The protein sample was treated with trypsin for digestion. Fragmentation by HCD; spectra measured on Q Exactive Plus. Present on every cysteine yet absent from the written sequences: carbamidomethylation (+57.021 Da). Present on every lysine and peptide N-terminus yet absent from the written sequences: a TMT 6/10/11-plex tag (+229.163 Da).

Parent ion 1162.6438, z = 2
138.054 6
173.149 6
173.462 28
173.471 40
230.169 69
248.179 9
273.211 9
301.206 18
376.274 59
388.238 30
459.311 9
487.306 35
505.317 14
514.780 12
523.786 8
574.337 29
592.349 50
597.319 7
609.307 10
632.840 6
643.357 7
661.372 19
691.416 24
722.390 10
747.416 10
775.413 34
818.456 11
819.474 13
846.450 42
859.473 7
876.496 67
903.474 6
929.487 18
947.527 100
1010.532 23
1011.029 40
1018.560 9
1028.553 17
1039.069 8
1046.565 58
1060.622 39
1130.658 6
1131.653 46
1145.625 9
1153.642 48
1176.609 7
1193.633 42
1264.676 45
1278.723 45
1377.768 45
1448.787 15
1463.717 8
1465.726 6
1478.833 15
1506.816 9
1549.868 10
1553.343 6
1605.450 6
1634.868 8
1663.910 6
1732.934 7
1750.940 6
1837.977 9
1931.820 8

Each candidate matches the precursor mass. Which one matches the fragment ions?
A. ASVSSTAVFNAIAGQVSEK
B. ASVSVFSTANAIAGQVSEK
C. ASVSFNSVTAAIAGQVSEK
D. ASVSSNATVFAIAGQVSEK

Answer: D
Tally of matched b and y ions: 22 for A, 20 for B, 20 for C and 27 for D.

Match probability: 0.99
Fragment assignments: 230.169 whole tag; 273.211 a1; 301.206 b1; 376.274 y1; 388.238 b2; 459.311 a3; 487.306 b3; 505.317 y2; 574.337 b4; 592.349 y3; 643.357 b5-H2O; 661.372 b5; 691.416 y4; 747.416 a6; 775.413 b6; 818.456 a7; 819.474 y5; 846.450 b7; 859.473 y6-NH3; 876.496 y6; 929.487 b8-H2O; 947.527 y7; 1028.553 b9-H2O; 1046.565 b9; 1060.622 y8; 1131.653 y9; 1153.642 prec-H2O++; 1176.609 b10-NH3; 1193.633 b10; 1264.676 b11; 1278.723 y10; 1448.787 b13; 1478.833 y12; 1549.868 y13; 1663.910 y14; 1732.934 b16; 1750.940 y15; 1837.977 y16